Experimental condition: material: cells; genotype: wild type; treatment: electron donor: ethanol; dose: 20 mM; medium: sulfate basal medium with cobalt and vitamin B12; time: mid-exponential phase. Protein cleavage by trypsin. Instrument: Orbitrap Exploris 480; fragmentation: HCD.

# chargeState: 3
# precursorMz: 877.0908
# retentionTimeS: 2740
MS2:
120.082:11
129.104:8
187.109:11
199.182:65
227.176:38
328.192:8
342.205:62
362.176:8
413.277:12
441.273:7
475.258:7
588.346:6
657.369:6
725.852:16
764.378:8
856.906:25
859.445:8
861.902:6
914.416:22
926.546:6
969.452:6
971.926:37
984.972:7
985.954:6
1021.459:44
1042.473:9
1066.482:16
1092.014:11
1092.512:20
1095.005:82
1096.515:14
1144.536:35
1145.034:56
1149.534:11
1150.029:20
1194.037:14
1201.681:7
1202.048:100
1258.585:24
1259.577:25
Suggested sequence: ILDVFVDDFDRVEGIQREFDDS
P(correct): 90%
Formula: C116H173N29O41
Error: +6.2 ppm
Explained intensity: 76%
Source protein: Two-component system response regulator (C3Y92_15415, A0A4P6HS41)
Neutral mass: 2628.251 Da
Fragment ions: 1066.482 y9, 725.852 y12++, 856.906 y14++, 914.416 y15++, 971.926 y16++, 1021.459 y17++, 1095.005 y18++, 1144.536 y19++, 1202.048 y20++, 1258.585 y21++, 227.176 b2, 342.205 b3, 441.273 b4, 588.346 b5, 199.182 a2, 413.277 a4, 362.176 internal-DVF, 475.258 internal-LDVF, 120.082 imm. F, 1145.034 y19++ 13C